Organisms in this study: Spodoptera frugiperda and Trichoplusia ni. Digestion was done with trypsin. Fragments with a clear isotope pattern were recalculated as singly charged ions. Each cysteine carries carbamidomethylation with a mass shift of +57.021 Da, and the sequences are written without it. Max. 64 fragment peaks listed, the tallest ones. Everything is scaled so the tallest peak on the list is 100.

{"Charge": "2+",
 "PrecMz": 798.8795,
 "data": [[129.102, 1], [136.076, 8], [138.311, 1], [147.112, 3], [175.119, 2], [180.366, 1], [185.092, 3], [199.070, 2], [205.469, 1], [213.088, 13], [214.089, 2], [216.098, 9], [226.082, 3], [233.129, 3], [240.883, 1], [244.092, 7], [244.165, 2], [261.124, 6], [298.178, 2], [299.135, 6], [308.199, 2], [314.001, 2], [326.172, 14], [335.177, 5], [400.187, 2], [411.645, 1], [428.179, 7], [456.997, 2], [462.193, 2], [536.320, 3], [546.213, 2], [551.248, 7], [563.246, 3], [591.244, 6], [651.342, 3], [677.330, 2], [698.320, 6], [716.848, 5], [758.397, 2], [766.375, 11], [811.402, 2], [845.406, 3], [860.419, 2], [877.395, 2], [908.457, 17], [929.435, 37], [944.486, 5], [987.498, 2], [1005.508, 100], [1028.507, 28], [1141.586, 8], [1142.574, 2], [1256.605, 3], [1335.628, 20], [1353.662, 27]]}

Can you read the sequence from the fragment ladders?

The neutral mass calculated from the precursor m/z 798.8795 and charge 2+ is 1595.744 Da.

y ions: C-terminus first, starting mass water plus a proton (19.018):
y1 175.119: +156.101 = R
y? 536.320: +361.201 = a gap, not read here
y? 651.342: +115.022 = D
y? 766.375: +115.033 = D
y? 929.435: +163.060 = Y
y? 1028.507: +99.072 = V
y? 1141.586: +113.079 = L/I
y? 1256.605: +115.019 = D
y? 1353.662: +97.057 = P
Last y ion to whole peptide (MH+): 243.09 = possibly D + Q, or E + N, or G + W

That gives <243.09>PDLVYDD<361.201>R; these steps do not settle the rest. Mass does not tell L from I, so L stands for either.

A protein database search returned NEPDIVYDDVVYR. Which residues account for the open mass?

243.09 = NE (calculated 243.086)
361.201 = VVY (calculated 361.200)
Peptide mass: 1595.747 Da (calculated).

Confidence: 0.99
Labelled peaks: 136.076 -> imm Y | 175.119 -> y1 | 216.098 -> a2 | 226.082 -> b2-H2O | 244.092 -> b2 | 326.172 -> internal PDI | 536.320 -> y4 | 551.248 -> b5-H2O | 651.342 -> y5 | 677.330 -> y11 2+ | 766.375 -> y6 | 929.435 -> y7 | 1028.507 -> y8 | 1141.586 -> y9 | 1256.605 -> y10 | 1353.662 -> y11